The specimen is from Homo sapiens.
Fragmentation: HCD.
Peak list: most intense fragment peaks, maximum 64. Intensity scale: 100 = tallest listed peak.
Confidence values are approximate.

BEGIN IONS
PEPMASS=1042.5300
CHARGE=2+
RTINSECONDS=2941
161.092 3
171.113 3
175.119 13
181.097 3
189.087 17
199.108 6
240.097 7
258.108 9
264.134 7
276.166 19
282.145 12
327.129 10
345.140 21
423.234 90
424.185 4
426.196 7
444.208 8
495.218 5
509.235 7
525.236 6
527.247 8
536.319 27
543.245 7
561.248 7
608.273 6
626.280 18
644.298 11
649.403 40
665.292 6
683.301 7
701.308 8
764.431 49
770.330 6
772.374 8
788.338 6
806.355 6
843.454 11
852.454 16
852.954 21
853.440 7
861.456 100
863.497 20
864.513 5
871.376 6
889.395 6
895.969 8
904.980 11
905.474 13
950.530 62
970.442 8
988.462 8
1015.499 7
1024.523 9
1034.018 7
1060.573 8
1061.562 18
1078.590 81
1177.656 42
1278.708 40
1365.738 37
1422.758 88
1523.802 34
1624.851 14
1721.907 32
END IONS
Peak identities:
* 175.119 = y1 +R
* 276.166 = y2 +T
* 423.234 = y3 +F
* 536.319 = y4 +I
* 649.403 = y5 +L
* 764.431 = y6 +D
* 863.497 = y7 +V
* 950.530 = y8 +S
* 1078.590 = y9 +Q
* 1177.656 = y10 +V
* 1278.708 = y11 +T
* 1365.738 = y12 +S
* 1422.758 = y13 +G
* 1523.802 = y14 +T
* 1624.851 = y15 +T
* 1721.907 = y16 +P
* 861.456 = y16 2+
* 904.980 = y17 2+ +S
* 189.087 = b2 +TS
* 561.248 = b6
* 806.355 = b9 +TGS
* 1060.573 = y9-H2O
* 1061.562 = y9-NH3
* 852.454 = y16-H2O 2+
* 895.969 = y17-H2O 2+
* 258.108 = b3-H2O
* 345.140 = b4-H2O
* 543.245 = b6-H2O
* 701.308 = b8-H2O
* 788.338 = b9-H2O
* 889.395 = b10-H2O
* 988.462 = b11-H2O
* 161.092 = a2
* 1034.018 = prec-NH3 2+
* 171.113 = internal PT-CO
* 181.097 = internal PT-H2O
* 199.108 = internal PT
* 444.208 = internal PTTGS
* 852.954 = y16-H2O 2+ M+1
Proposed peptide: TSSSPTTGSTVQSVDLIFTR
Probability correct: 99%
PTMs: none; Formula: C88H146N24O34; Error: +1.0 ppm; Matched intensity: 83%; Observed mass: 2083.045 Da; Residues the ladder does not order: T1-S2